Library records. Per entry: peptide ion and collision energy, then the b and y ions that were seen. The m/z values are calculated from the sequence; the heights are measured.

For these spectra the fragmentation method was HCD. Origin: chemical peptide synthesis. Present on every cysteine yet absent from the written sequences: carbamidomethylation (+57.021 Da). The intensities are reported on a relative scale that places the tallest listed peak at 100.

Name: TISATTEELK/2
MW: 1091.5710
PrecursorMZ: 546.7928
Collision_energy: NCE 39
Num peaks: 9
147.11 83 y1
215.14 58 b2
260.20 34 y2
389.24 19 y3
518.28 16 y4
619.33 20 y5
720.38 28 y6
791.41 10 y7
878.45 100 y8

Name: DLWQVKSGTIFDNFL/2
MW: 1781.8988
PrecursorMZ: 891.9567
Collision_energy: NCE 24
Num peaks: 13
229.12 29 b2
279.17 100 y2
415.20 43 b3
508.24 40 y4
543.26 58 b4
642.32 82 b5
655.31 94 y5
752.88 40 b13²⁺
826.41 83 b14²⁺
1128.60 42 b10
1141.59 63 y10
1275.67 28 b11
1504.74 30 b13

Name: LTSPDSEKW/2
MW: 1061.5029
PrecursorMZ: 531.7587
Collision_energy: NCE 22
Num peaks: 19
205.10 31 y1
215.14 74 b2
302.17 5 b3
333.19 5 y2
381.18 17 y6²⁺
399.22 1 b4
424.69 73 y7²⁺
429.71 4 b8²⁺
462.23 1 y3
475.22 7 y8²⁺
514.25 18 b5
549.27 5 y4
601.28 1 b6
664.29 5 y5
730.33 3 b7
761.35 57 y6
848.38 100 y7
858.42 16 b8
949.43 19 y8

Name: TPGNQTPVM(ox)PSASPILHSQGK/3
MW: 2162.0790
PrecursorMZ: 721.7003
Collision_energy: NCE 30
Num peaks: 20
147.11 49 y1
199.11 21 b2
256.13 20 b3
419.22 21 y4
440.26 58 y8²⁺
483.77 18 y9²⁺
498.23 18 b5
519.29 18 y10²⁺
556.28 36 y5
599.28 62 b6
611.33 56 y12²⁺
669.37 26 y6
795.40 100 b8
833.44 21 y16²⁺
879.50 93 y8
942.43 63 b9
966.54 34 y9
1037.57 39 y10
1124.61 18 y11
1221.66 94 y12

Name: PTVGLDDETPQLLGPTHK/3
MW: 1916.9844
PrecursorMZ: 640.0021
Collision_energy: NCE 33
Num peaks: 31
147.11 14 y1
199.11 22 b2
241.64 1 y4²⁺
270.15 4 y5²⁺
284.17 20 y2
298.18 9 b3
326.69 6 y6²⁺
355.20 8 b4
383.23 2 y7²⁺
385.22 7 y3
468.28 12 b5
482.27 24 y4
495.79 66 y9²⁺
539.29 100 y5
546.31 5 y10²⁺
583.31 20 b6
652.38 67 y6
698.34 24 b7
725.86 4 y13²⁺
765.46 48 y7
782.40 2 y14²⁺
810.92 4 y15²⁺
827.38 20 b8
860.45 5 y16²⁺
893.52 9 y8
928.43 33 b9
990.57 52 y9
1091.62 6 y10
1153.54 11 b11
1266.62 2 b12
1450.72 2 y13

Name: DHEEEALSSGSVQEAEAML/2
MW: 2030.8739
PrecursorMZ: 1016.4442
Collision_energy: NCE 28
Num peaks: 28
132.10 4 y1
253.09 15 b2
263.14 50 y2
334.18 12 y3
382.14 13 b3
463.22 8 y4
511.18 17 b4
534.26 6 y5
571.73 3 b11²⁺
621.27 4 b12²⁺
640.22 34 b5
663.30 2 y6
685.30 10 b13²⁺
711.26 74 b6
749.82 52 b14²⁺
785.34 39 b15²⁺
791.36 10 y7
824.34 100 b7
849.86 30 b16²⁺
885.38 28 b17²⁺
911.37 37 b8
998.41 9 b9
1055.43 7 b10
1142.46 16 b11
1208.55 4 y12
1241.53 14 b12
1369.59 12 b13
1498.63 5 b14

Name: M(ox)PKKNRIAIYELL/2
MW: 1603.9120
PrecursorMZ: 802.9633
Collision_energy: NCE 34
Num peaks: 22
132.10 15 y1
245.10 5 b2
245.19 37 y2
373.19 7 b3
386.22 4 b6²⁺
442.76 3 b7²⁺
478.28 35 b8²⁺
534.82 33 b9²⁺
537.29 6 y4
616.35 34 b10²⁺
680.87 100 b11²⁺
729.45 4 y12²⁺
737.42 32 b12²⁺
771.43 39 b6
884.51 3 b7
955.55 11 b8
990.60 3 y8
1068.63 17 b9
1104.64 20 y9
1231.70 6 b10
1232.74 32 y10
1457.88 9 y12

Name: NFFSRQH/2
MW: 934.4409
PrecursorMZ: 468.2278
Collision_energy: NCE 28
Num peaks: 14
156.08 28 y1
262.12 20 b2
264.14 1 y4²⁺
284.14 1 y2
337.67 22 y5²⁺
409.19 7 b3
411.21 26 y6²⁺
440.24 6 y3
496.22 1 b4
527.27 48 y4
652.32 5 b5
674.34 100 y5
780.38 8 b6
821.41 8 y6

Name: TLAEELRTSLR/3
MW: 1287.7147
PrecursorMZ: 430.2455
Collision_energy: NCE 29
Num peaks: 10
175.12 2 y1
215.14 7 b2
286.18 1 b3
288.20 1 y2
373.24 4 y6²⁺
437.76 3 y7²⁺
476.28 1 y4
502.28 8 y8²⁺
537.80 100 y9²⁺
594.34 11 y10²⁺

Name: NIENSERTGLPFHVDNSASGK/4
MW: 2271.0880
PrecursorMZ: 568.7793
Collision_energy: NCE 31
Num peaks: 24
147.11 5 y1
204.13 5 y2
228.13 10 b2
291.17 4 y3
357.18 2 b3
362.20 1 y4
386.86 1 y11³⁺
449.24 1 y5
457.72 14 y9²⁺
531.25 2 y10²⁺
563.28 5 y6
572.29 2 y16³⁺
579.78 16 y11²⁺
601.30 7 y17³⁺
636.32 1 y12²⁺
639.31 26 y18³⁺
664.83 2 y13²⁺
678.31 13 y7
682.33 100 y19³⁺
715.36 3 y14²⁺
720.02 8 y20³⁺
777.37 16 y8
914.43 6 y9
1061.50 2 y10